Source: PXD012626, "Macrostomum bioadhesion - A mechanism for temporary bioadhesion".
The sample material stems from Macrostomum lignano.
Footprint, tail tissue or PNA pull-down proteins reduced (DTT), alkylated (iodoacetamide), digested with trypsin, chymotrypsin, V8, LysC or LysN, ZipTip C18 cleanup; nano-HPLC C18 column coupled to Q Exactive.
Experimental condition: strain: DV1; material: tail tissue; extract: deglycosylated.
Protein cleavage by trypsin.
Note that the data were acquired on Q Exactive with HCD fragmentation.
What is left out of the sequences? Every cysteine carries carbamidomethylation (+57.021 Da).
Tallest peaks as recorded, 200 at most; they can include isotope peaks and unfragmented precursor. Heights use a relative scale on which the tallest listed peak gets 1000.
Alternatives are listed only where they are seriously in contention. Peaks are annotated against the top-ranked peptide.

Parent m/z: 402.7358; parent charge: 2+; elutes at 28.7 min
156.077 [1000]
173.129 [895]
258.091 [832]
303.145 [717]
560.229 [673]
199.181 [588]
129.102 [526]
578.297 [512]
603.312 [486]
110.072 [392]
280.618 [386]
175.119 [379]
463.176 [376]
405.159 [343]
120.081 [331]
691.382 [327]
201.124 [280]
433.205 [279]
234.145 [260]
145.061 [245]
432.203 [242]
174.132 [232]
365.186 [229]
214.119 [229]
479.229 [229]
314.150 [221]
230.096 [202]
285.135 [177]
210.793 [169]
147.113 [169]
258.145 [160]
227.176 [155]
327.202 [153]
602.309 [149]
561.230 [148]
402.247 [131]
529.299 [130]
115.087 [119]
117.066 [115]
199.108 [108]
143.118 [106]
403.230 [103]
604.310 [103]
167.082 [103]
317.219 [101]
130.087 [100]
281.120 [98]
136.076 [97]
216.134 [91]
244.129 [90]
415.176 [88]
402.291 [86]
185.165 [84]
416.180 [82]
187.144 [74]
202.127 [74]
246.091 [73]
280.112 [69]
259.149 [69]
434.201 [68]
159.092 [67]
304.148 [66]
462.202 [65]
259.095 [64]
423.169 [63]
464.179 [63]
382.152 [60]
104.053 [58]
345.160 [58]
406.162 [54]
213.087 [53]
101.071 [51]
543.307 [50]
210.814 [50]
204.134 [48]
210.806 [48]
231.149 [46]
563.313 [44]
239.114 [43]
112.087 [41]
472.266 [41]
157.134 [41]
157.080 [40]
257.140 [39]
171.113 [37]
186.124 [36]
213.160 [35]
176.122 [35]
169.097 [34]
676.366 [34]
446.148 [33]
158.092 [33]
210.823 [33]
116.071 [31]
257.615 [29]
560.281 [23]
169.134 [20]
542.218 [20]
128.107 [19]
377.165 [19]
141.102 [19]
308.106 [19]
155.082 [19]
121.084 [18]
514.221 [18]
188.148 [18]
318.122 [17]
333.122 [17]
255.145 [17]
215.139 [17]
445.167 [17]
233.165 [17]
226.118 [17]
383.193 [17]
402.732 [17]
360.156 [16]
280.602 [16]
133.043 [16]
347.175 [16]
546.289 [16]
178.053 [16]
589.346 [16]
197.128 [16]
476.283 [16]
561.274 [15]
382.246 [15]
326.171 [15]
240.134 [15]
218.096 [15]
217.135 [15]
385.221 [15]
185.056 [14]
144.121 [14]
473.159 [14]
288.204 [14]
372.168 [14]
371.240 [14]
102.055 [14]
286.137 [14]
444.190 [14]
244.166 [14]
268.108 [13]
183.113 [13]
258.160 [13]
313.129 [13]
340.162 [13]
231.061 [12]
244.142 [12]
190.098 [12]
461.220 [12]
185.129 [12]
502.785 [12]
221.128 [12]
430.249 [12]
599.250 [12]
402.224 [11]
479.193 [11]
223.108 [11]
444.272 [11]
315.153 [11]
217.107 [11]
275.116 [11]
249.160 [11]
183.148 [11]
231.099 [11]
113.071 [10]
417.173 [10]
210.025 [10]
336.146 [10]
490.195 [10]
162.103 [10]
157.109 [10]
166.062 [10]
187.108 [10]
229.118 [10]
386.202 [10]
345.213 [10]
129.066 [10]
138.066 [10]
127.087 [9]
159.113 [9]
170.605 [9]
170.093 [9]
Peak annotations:
- 147.11: y1 +K
- 234.15: y2 +S
- 365.19: y3 +M
- 479.23: y4 +N
- 578.30: y5 +V
- 691.38: y6 +L
- 227.18: b2 +IL
- 129.10: y1-H2O
- 130.09: y1-NH3
- 216.13: y2-H2O
- 347.18: y3-H2O
- 461.22: y4-H2O
- 462.20: y4-NH3
- 561.27: y5-NH3
- 199.18: a2
- 104.05: imm. M
- 217.14: y2-H2O iso1
Best match: ILVNMSK
Probability correct: 0.99
Chemical formula: C35H65N9O10S | Intensity explained: 19% | Backbone bonds with an ion: 6 of 6 | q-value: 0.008 | Observed mass: 803.457 Da